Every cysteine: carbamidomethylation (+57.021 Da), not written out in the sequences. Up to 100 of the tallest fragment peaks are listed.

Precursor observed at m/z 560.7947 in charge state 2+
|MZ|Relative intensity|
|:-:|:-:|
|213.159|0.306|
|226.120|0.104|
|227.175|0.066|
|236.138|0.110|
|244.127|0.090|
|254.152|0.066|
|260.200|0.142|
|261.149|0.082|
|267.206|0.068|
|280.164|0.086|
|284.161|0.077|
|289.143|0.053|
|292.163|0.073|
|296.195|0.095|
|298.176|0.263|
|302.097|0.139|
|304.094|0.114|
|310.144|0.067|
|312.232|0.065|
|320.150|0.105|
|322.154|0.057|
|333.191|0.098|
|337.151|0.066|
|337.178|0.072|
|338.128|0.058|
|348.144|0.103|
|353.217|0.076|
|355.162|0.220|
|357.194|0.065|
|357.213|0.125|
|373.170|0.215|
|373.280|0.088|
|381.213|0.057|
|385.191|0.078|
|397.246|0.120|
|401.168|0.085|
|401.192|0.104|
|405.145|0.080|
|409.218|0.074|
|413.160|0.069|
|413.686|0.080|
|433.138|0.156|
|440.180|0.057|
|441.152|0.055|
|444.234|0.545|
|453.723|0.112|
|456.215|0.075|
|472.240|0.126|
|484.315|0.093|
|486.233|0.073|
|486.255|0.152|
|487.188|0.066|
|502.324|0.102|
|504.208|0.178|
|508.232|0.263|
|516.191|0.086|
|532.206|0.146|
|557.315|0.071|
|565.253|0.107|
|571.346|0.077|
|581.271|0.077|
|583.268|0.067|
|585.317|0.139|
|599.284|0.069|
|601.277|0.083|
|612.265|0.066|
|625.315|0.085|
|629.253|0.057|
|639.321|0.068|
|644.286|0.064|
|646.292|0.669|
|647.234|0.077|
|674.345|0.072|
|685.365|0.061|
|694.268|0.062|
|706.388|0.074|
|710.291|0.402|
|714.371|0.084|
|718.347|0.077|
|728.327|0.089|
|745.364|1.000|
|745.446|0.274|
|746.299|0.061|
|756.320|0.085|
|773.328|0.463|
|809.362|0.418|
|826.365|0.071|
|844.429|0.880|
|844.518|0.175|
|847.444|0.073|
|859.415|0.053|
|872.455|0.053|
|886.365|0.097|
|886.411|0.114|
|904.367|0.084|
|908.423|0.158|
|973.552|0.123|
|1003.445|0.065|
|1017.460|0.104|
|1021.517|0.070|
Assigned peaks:
| m/z | ion |
|---|---|
| 322.154 | y2 |
| 508.232 | y3 |
| 710.291 | y5 |
| 809.362 | y6 |
| 908.423 | y7 |
| 1021.517 | y8 |
| 213.159 | b2 |
| 312.232 | b3 |
| 444.234 | y3-64 |
| 646.292 | y5-64 |
| 745.364 | y6-64 |
| 844.429 | y7-64 |
Best hit: VLVVSDWM[+15.9949]R
How sure: 90%
Competing matches: none close
Calculated monoisotopic mass: 1119.5747 Da | Precursor mass error: +0.2 ppm | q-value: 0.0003 | Stretches of unproven order: S5-D6, M8-R9

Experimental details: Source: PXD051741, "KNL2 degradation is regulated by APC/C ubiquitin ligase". This one is from Arabidopsis thaliana. Sample conditions: extract: IgG bead affinity purification, in-gel tryptic digest. The proteins had been digested by trypsin. Measured on maXis.